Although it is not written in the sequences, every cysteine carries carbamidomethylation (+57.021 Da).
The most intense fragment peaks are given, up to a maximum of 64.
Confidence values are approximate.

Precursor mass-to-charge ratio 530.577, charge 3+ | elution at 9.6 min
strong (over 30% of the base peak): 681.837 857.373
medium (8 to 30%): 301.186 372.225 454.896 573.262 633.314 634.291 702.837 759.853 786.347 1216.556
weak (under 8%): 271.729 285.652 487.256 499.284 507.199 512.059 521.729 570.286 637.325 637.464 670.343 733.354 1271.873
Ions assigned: {"y3": 301.19, "y4": 372.23, "y5": 487.26, "y6": 634.29, "y7": 733.35, "y14^2": 759.85, "b7": 786.35, "b8": 857.37}
Best candidate: ADEQRDAAVM(ox)DAPGK
Probability: 0.99
Mods: oxidation on M10
Formula: C63H104N20O26S
Share of listed intensity explained: 33%
Backbone bonds with an ion: 7 of 14
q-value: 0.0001
Protein match: histidine kinase (MXAN_0612, Q1DEP3)
Protein positions: 2-16

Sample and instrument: Sampled organism(s): Myxococcus xanthus DK 1622. Proteins were proteolysed with trypsin. MS instrument: Orbitrap Exploris 480 | fragmentation: HCD.